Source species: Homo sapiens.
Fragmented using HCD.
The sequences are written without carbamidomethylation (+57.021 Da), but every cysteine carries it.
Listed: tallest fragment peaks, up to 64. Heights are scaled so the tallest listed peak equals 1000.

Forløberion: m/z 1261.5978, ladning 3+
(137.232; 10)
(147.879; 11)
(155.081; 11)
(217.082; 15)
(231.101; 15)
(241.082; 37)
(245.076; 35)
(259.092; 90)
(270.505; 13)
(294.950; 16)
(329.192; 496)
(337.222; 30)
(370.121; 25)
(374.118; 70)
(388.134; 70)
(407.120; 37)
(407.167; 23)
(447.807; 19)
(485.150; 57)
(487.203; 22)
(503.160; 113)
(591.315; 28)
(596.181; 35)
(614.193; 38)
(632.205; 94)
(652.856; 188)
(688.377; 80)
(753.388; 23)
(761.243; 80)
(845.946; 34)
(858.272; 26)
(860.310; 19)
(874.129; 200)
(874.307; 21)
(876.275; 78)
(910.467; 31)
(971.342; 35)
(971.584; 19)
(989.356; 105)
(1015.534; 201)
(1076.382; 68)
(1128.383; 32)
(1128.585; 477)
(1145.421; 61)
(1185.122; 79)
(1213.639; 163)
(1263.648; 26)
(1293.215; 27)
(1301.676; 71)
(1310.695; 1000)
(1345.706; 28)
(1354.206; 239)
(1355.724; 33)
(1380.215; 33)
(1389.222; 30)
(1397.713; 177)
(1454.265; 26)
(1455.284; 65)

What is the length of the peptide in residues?
Number of residues: 35.

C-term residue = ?
Residue: arginine (R).

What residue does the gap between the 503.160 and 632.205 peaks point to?
For a gap of 129.045, the match is glutamate (E), with residue mass 129.043.

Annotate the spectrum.
329.192: y3 +GPR
652.856: y12++
688.377: y13++ +A
845.946: y16++ +SVE
910.467: y17++ +E
1015.534: y19++ +PL
1128.585: y21++ +PE
1185.122: y22++ +L
1213.639: y23++ +G
1310.695: y25++ +PP
1354.206: y26++ +S
1397.713: y27++ +S
1454.265: y28++ +L
245.076: b2 +DE
374.118: b3 +E
503.160: b4 +E
632.205: b5 +E
761.243: b6 +E
876.275: b7 +D
989.356: b8 +L
1076.382: b9 +S
1301.676: y25-H2O++
1345.706: y26-NH3++
1389.222: y27-NH3++
485.150: b4-H2O
614.193: b5-H2O
858.272: b7-H2O
971.342: b8-H2O
1145.421: b10-H2O
217.082: a2
155.081: int(PG)
241.082: int(EE-H2O)
259.092: int(EE)
370.121: int(EEE-H2O)
388.134: int(EEE)
487.203: int(EEDL)
591.315: int(PPGLPE)

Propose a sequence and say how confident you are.
#1 DEEEEEDLSSPPGLPEPLESVEAPPRPQALTDGPR: 0.99

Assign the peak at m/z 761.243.
m/z 761.243 is b6: the first 6 residues (DEEEEE), charge 1+.

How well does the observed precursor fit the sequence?
The mass error is -2.4 ppm, as the calculated m/z is 1261.6008.

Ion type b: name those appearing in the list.
b2, b3, b4, b5, b6, b7, b8 and b9.